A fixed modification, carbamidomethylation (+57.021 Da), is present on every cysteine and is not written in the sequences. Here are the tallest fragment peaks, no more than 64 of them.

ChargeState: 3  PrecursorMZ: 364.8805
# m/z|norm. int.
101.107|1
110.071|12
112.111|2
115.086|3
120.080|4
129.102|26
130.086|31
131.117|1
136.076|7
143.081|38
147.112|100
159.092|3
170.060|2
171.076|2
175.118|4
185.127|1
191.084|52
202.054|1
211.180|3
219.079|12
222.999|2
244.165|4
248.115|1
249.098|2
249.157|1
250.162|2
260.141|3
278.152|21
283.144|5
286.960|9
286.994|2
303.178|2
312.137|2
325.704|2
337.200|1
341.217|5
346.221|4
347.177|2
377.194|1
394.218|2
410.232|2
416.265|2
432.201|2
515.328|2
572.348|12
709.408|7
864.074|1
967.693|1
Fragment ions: 175.12: y1, 303.18: y3, 416.27: y4, 515.33: y5, 572.35: y6, 709.41: y7, 143.08: b2, 115.09: a2, 341.22: int(GVIA), 110.07: imm(H)
Match: AALQHGVIAGR - 99%
Mods: none | Monoisotopic mass: 1091.6200 Da | Bond coverage: 7 of 10 | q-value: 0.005 | Neutral mass: 1091.620 Da

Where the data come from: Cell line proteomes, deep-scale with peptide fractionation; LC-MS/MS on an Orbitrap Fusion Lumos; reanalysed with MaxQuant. The protease used was trypsin. Instrument for these spectra: Orbitrap Fusion Lumos.